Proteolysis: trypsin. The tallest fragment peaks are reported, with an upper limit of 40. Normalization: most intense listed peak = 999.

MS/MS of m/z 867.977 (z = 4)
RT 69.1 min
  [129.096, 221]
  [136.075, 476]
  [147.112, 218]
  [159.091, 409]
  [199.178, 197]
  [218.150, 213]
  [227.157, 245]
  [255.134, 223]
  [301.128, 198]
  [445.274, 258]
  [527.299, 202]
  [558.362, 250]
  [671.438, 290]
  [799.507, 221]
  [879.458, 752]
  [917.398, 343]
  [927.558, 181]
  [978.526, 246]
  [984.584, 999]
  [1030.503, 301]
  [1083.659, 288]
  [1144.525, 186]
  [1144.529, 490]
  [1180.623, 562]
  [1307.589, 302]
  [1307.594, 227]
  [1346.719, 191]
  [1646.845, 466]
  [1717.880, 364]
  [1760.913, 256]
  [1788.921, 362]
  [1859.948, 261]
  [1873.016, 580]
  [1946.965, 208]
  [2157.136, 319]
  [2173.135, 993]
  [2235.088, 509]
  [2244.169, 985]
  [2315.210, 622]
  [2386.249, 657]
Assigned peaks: y1 +K = 147.112, y2 +A = 218.150, y4 +QV = 445.274, y5 +I = 558.362, y6 +L = 671.438, y7 +Q = 799.507, y8 +Q = 927.558, y9 +G = 984.584, y10 +V = 1083.659, b4 = 527.299, b14 = 1646.845, b16 +LI = 1873.016, b19 +WGG = 2173.135, b20 +A = 2244.169, b21 +A = 2315.210, b22 +A = 2386.249, a2 = 199.178, internal WN = 301.128, immonium W = 159.091
Ranked matches: {"LLWNPPTPQHDHPILIWGGAAAVGQQLIQVAK": "90%"}
PTMs: none
Explained intensity: 54%
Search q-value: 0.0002
Neutral mass: 3467.879 Da
Residues whose order the peaks leave open: L1-N4, P5-I14, W17-G19, Q29-V30